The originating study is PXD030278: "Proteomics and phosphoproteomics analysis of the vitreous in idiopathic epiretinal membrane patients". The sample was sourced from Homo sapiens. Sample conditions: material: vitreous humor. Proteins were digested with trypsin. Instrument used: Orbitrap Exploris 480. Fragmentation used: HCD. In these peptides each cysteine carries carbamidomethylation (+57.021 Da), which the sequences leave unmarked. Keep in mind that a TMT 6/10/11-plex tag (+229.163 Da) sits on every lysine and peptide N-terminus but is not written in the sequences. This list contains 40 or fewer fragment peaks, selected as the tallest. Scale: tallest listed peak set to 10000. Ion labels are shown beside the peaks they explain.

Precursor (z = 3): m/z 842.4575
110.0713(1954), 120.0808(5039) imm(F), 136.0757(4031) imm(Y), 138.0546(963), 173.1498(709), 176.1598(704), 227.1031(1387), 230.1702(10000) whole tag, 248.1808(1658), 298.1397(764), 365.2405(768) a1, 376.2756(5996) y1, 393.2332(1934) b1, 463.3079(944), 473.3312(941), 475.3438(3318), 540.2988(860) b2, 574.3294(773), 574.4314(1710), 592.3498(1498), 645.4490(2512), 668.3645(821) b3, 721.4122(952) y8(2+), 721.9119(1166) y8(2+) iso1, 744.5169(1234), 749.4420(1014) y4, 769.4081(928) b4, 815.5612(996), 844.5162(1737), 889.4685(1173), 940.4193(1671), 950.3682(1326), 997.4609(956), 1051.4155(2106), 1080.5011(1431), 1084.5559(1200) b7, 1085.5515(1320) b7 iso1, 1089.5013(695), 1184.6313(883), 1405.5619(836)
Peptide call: YFQTVTDYGKDLMEK - 0.99
Modified residues: only the fixed ones
Taxon: Homo sapiens
Observed mass: 2524.351 Da
Order not fixed by the main ion series: V5-D7, Y8-D11, L12-E14